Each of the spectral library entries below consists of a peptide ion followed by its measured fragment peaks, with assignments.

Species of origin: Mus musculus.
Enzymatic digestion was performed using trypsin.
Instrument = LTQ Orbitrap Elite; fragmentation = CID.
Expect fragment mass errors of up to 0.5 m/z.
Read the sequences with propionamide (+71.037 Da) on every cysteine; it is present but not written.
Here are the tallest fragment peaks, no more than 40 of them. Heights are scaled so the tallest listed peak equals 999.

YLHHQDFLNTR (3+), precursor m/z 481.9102
136.10/156 immonium Y
164.01/177
171.15/51
173.24/229
175.14/114 y1
183.20/86
185.23/55
201.24/132
204.26/79
212.25/55
222.99/84
227.14/55
237.20/188
248.22/81
249.05/999 a2
250.02/64
251.24/58
255.28/54
265.27/61
272.29/74
275.26/93
276.32/111 y2
277.26/144 b2
286.22/120
288.27/126
294.28/52
329.29/62
390.26/573 y3
391.21/97 y3 isotope
403.43/67
414.35/58 b3
446.33/58
463.21/144
464.24/169
465.31/67
503.45/421 y4
551.20/97 b4
586.46/57
640.90/54 y10^2+
650.52/171 y5
Probability: 0.99

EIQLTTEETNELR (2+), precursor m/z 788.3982
281.11/129
288.27/200 y2
298.14/173
330.23/104
334.30/139
353.27/999 b3-18
354.30/125
357.26/110
371.25/373 b3
422.42/110
425.35/105
426.50/219
452.41/146
469.17/133
484.36/262 b4
513.52/106
531.47/254 y4
533.24/129
567.44/544 b5-18
568.32/175
574.40/132
585.37/124 b5
588.43/205
610.39/169
614.65/115
632.40/146 y5
650.29/117
651.61/136
761.59/250 y6
771.44/134
798.55/150 b7-17
816.50/140
890.62/199 y7
991.38/605 y8
997.73/143
1092.73/472 y9
1188.83/119
1240.81/254
1270.80/142 b11-18
1313.37/141
Probability: 0.99

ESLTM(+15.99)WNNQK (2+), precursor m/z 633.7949
188.06/75
199.04/151 b2-18
201.01/76
221.20/123
231.09/115
240.17/74
249.23/69
250.19/215
251.22/159
257.23/61 y2-18
258.14/142 y2-17
266.13/69
275.34/158 y2
278.07/163
279.16/90
312.19/197 b3-18
328.21/65
330.14/91 b3
372.01/78
385.17/107
389.13/530 y3
395.17/413
408.23/81
413.20/377 b4-18
431.43/82 b4
486.35/64 y4-17
503.25/576 y4
524.32/130
542.39/954
560.30/365 b5-18 or y9-18^2+
578.55/152 b5
616.26/156
672.42/89 y5-17
689.26/999 y5
746.54/216 b6-18
836.50/291 y6
860.43/91 b7-18
937.60/158 y7
987.49/83
1085.64/68
Probability: 0.99

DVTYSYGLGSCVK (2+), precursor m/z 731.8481
215.20/125 b2
237.19/328
239.22/140
246.26/338 y2
265.07/126
276.35/139
298.23/434 b3-18
316.27/302 b3
328.34/169
357.25/132
366.22/130
373.31/140
420.50/316 y3
461.24/602
479.47/176 b4
507.46/431 y4
520.54/117
522.58/136
548.36/131 b5-18
564.44/999 y5
587.40/134
677.58/121 y6
693.60/292
700.57/139
711.52/208 b6-18
713.48/308
715.65/119
716.55/137 y7-18
763.75/122
835.57/200
863.78/190
881.65/271 b8-18
897.57/400 y8
898.70/195 y8 isotope
899.67/115
956.81/122
984.66/447 y9
1129.60/136 y10-18
1147.97/172
1348.06/119
Probability: 0.99

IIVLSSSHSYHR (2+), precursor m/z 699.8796
199.15/235 a2
200.14/140
213.07/171
226.99/999
228.14/146
237.05/142
252.17/157
255.06/249
281.23/255
282.28/145
292.39/135
300.21/111
312.29/279 y2
325.17/117
326.29/390 b3
340.19/123
354.37/138
366.28/192
398.38/262
400.30/118
411.39/198 a4
413.42/218
475.22/235 y3
481.30/148
482.51/182
562.28/351 y4
563.36/180
572.54/217
611.44/116
628.63/151
635.43/117
681.42/159
682.56/140
786.39/189 y6
816.66/120
841.47/121
873.47/209 y7
942.39/274
960.60/498 y8
961.76/293 y8 isotope
Probability: 0.99